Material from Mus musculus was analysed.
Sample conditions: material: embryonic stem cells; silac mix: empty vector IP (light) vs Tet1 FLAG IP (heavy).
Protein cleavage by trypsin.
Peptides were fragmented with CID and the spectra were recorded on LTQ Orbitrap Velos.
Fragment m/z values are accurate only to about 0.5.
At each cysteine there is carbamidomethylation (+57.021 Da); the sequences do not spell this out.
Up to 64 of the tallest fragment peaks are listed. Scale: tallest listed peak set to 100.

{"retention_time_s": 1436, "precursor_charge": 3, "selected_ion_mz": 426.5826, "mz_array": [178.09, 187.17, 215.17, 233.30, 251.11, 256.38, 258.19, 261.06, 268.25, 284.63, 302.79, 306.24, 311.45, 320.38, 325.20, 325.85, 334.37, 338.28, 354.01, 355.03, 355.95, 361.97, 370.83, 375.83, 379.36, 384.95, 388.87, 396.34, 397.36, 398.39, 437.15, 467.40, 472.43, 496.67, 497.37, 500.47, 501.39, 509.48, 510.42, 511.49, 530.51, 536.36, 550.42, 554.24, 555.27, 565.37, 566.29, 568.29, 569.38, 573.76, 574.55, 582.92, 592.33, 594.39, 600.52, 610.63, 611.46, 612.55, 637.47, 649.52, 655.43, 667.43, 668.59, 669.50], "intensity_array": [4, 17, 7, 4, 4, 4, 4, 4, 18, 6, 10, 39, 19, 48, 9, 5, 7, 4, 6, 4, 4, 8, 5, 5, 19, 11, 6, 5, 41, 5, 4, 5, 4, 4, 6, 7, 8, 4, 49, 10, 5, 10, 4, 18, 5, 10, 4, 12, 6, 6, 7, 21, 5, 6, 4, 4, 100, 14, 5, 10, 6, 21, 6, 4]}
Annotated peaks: y_2 at 268.25, y_3 at 397.36, y_4 at 510.42, y_5 at 611.46, y_5^2 at 306.24, y_10^2 at 582.92, b_3 at 338.28, b_5 at 568.29, b_6 at 667.43, b_7^2 at 384.95, y_3-18 at 379.36, b_6-18^2 at 325.20, y_3 13C at 398.39, y_4 13C at 511.49, y_5 13C at 612.55, b_6 13C at 668.59
Proposed peptides:
* LSHETVTIELK[+8.0142], 99%
Explained intensity: 52%
Backbone bonds with an ion: 7 of 10
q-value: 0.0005
Source protein: Small nuclear ribonucleoprotein Sm D1 (Snrpd1, P62315)
Species: Mus musculus
Precursor neutral mass: 1276.726 Da
Residues whose order the peaks leave open: S2-H3, E4-T5, L10-K11